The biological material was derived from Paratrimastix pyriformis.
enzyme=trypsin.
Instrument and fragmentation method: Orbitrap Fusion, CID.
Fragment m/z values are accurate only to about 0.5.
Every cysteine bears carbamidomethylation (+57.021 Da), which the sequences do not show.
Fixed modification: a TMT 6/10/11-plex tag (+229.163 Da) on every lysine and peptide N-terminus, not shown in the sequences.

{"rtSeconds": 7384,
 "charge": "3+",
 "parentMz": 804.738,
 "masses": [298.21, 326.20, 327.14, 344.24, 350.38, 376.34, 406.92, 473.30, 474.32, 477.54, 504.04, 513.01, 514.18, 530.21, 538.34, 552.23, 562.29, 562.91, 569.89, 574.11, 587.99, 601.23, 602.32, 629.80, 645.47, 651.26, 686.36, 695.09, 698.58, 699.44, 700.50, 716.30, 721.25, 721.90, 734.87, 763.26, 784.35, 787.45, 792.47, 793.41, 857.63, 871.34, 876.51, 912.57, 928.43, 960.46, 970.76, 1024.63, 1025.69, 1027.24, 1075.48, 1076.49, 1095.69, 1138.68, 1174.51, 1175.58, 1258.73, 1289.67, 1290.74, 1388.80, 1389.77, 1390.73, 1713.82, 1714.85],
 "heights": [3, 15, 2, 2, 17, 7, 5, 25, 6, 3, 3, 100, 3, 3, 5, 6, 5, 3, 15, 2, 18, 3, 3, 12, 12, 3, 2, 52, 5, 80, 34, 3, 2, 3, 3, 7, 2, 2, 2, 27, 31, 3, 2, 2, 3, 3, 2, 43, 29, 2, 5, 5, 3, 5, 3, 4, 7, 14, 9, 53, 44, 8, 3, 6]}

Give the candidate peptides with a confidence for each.
GGWADDEDVDVPDLPEPK
Chance of being right: 99%

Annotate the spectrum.
326.20,b2-18
344.24,b2
350.38,y4^2+
376.34,y1
406.92,y5^2+
473.30,y2
474.32,y2 isotope
513.01,y7^2+
530.21,b3
587.99,b9^2+
601.23,b4
645.47,b10^2+
695.09,b11^2+
699.44,y4
700.50,y4 isotope
716.30,b5
857.63,b14^2+
960.46,b7
970.76,b16^2+
1024.63,y7
1025.69,y7 isotope
1075.48,b8
1174.51,b9
1289.67,b10
1290.74,b10 isotope
1388.80,b11
1389.77,b11 isotope
1713.82,b14

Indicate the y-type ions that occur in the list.
y1, y2, y4, y5 and y7.

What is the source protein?
Coatomer subunit alpha (CopA) (PAPYR_4014, A0ABQ8UL54), residues 969 to 986.

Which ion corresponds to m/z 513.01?
The peak at m/z 513.01 is the ion y7^2+, which here means the last 7 residues (PDLPEPK), charge 2+.